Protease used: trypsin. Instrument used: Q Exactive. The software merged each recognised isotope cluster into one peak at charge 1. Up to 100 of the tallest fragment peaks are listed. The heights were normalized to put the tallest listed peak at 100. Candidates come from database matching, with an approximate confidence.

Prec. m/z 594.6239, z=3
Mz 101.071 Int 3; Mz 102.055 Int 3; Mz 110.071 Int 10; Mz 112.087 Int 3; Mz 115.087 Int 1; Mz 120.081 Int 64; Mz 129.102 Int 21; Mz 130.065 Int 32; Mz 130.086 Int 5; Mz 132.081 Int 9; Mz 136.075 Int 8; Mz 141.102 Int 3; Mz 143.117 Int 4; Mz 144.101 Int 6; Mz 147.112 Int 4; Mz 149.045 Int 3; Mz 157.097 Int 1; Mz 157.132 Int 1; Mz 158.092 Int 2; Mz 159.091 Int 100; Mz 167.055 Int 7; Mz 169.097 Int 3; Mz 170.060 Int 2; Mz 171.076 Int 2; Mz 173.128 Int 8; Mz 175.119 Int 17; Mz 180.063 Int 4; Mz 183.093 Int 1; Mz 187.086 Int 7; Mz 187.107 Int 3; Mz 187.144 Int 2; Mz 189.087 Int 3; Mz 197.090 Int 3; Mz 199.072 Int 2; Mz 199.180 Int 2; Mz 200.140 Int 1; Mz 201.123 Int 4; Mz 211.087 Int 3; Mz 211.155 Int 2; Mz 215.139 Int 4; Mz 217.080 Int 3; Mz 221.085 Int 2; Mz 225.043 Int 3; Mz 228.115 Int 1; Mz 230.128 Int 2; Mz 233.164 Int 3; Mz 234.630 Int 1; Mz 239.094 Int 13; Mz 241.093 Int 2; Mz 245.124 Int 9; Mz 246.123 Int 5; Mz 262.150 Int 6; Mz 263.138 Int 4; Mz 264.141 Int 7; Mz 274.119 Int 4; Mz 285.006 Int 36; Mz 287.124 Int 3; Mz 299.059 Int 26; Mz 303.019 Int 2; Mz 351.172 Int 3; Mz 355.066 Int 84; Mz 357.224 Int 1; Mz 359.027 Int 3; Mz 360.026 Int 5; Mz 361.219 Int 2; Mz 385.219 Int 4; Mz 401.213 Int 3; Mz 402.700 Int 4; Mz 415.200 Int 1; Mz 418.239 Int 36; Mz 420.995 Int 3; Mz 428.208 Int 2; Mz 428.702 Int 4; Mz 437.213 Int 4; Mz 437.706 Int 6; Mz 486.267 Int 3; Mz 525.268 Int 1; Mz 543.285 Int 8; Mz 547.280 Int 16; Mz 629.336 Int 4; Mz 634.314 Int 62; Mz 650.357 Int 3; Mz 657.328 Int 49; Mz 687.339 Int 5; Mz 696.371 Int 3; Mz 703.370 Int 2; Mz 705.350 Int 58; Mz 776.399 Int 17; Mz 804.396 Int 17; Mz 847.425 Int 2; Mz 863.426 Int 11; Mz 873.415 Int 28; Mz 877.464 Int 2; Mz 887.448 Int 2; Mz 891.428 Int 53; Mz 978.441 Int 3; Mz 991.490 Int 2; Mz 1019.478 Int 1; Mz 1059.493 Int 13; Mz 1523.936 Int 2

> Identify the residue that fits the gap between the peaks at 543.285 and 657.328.
A difference of 114.043 is observed; it matches asparagine (N), residue mass 114.043.

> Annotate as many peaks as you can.
175.119 = y1 +R, 262.150 = y2 +S, 361.219 = y3 +V, 418.239 = y4 +G, 547.280 = y5 +E, 634.314 = y6 +S, 705.350 = y7 +A, 385.219 = b3 +RVE, 486.267 = b4 +T, 543.285 = b5 +G, 657.328 = b6 +N, 804.396 = b7 +F, 402.700 = b7 2+, 891.428 = b8 +S, 158.092 = y1-NH3, 245.124 = y2-NH3, 401.213 = y4-NH3, 687.339 = y7-H2O, 120.081 = b2-NH3 2+, 234.630 = b4-H2O 2+, 263.138 = b5-H2O 2+, 873.415 = b8-H2O, 437.213 = b8-H2O 2+, 437.706 = b8-NH3 2+, 1059.493 = b9-H2O, 357.224 = a3, 629.336 = a6, 776.399 = a7, 129.102 = int. GV-CO, 157.097 = int. GV, 169.097 = int. VS-H2O, 187.107 = int. VS, 189.087 = int. SE-CO, 199.072 = int. SE-H2O, 217.080 = int. SE, 246.123 = int. SW-CO, 274.119 = int. SW, 102.055 = Imm-E, 112.087 = Imm-R-NH3, 159.091 = Imm-W

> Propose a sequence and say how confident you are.
RVETGNFSWASEGVSR, firm

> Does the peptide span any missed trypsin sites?
The chain stayed uncut after R1, which makes 1.

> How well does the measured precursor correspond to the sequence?
The calculated m/z comes out at 594.6237, for an error of +0.3 ppm.

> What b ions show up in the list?
b3, b4, b5, b6, b7 and b8.

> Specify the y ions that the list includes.
y1, y2, y3, y4, y5, y6 and y7.